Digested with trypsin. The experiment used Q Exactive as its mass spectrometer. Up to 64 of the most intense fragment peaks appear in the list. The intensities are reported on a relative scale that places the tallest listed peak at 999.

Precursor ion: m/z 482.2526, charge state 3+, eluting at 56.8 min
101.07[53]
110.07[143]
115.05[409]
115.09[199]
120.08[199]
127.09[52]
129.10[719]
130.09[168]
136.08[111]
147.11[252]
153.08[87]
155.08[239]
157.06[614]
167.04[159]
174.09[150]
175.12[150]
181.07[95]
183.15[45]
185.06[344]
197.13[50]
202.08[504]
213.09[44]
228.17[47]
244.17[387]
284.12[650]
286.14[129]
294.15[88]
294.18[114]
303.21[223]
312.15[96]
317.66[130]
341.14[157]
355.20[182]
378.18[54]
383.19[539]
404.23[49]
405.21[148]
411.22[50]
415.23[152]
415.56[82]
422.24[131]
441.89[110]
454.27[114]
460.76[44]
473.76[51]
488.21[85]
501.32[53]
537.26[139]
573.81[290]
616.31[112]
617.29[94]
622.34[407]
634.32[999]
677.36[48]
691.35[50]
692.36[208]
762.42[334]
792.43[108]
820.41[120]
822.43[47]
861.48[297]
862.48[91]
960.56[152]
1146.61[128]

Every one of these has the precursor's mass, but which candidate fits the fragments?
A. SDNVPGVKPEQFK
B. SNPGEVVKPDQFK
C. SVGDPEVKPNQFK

B, sequence SNPGEVVKPDQFK.

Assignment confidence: 99%
Fragment annotation:
| m/z | ion |
|---|---|
| 634.32 | y5 |
| 129.10 | y1-H2O |
| 284.12 | internal PGE |
| 383.19 | internal PGEV |
| 202.08 | b2 |
| 622.34 | y11^2 |
| 185.06 | b2-NH3 |
| 762.42 | y6 |
| 861.48 | y7 |
| 573.81 | y10^2 |
| 147.11 | y1 |
| 155.08 | internal PG |
| 120.08 | Imm-F |
| 130.09 | y1-NH3 |
| 341.14 | internal PDQ |
| 415.23 | y11^3 |
| 960.56 | y8 |
| 174.09 | a2 |
| 405.21 | y3-NH3 |
| 537.26 | y4 |
| 422.24 | y3 |
| 317.66 | y5^2 |
| 286.14 | internal GEV |
| 1146.61 | y10 |
| 294.18 | y2 |
| 616.31 | y5-H2O |
| 617.29 | y5-NH3 |
| 488.21 | internal PDQF |
| 101.07 | Imm-Q |
| 127.09 | internal PG-CO |
| 404.23 | y3-H2O |
| 228.17 | internal VK |
| 213.09 | internal PD |